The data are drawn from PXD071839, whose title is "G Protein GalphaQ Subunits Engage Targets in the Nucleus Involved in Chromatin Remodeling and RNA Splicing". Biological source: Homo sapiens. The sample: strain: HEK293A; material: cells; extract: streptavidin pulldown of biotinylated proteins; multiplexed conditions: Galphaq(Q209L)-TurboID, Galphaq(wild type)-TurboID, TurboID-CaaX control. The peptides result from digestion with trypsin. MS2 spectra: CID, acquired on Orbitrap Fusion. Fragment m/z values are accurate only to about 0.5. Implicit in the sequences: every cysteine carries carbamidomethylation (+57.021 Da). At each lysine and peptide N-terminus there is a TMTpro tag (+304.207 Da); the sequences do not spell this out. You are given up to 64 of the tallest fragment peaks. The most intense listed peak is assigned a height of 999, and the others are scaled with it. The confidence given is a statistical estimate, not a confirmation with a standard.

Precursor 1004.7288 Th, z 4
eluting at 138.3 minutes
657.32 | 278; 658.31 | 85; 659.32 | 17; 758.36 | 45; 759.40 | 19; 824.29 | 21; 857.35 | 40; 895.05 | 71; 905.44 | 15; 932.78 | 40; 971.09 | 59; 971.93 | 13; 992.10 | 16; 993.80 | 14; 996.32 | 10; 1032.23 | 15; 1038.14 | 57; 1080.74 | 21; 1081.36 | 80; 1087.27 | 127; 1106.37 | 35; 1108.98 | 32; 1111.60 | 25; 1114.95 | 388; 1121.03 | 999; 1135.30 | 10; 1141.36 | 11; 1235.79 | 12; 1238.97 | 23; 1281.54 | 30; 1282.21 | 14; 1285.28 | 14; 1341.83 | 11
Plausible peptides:
* MSFSSNLNHYGMTHVASVSDVLLDNSFTPPCQR	0.90
Modifications: only the fixed ones
Theoretical neutral mass: 4014.8987 Da
Precursor mass error: -3.1 ppm
Bond coverage: 4 of 32
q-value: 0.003
Taxon: Homo sapiens
Order not shown by the fragments: M1-D24, N25-S26, P29-R33
Peaks accounted for: 657.32 (y5); 758.36 (y6); 905.44 (y7); 1106.37 (y9); 1081.36 (y29-H2O+++ or b27-NH3+++); 1087.27 (y29+++ or b27+++); 658.31 (y5 iso1); 759.40 (y6 iso1)